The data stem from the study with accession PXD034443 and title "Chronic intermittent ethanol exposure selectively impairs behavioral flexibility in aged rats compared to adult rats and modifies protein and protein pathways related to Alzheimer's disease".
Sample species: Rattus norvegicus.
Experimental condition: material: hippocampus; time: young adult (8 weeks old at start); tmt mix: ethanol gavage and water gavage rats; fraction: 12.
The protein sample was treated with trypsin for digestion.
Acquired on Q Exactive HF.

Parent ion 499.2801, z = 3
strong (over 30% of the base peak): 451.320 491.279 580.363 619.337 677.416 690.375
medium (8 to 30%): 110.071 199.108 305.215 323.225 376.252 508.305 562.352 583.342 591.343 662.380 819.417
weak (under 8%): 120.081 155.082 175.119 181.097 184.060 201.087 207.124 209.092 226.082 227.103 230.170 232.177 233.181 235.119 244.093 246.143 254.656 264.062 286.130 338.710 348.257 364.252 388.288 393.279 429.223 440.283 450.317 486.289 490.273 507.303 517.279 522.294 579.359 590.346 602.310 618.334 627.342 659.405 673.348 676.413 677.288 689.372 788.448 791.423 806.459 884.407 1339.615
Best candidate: [TMTpro]-ADQAEPEK[TMTpro], 99%
Elemental formula: C52[13C]14H108N12[15N]4O22 | Precursor error: +0.6 ppm | Intensity explained: 73% | Bond coverage: 7 of 7 | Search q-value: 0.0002 | Protein's organism: Rattus norvegicus
Assigned peaks: internal EP-28 at 199.11 | internal AE at 201.09 | internal EP-18 at 209.09 | internal EP at 227.10 | internal DQ at 244.09 | tag ion at 305.22 | a1 at 348.26 | b1 at 376.25 | y1 at 451.32 | b2 at 491.28 | y2-18 at 562.35 | y2 at 580.36 | a3 at 591.34 | b3-17 at 602.31 | b3 at 619.34 | y3-18 at 659.41 | a4 at 662.38 | b4-17 at 673.35 | y3 at 677.42 | b4 at 690.38 | y4-18 at 788.45 | a5 at 791.42 | y4 at 806.46 | b5 at 819.42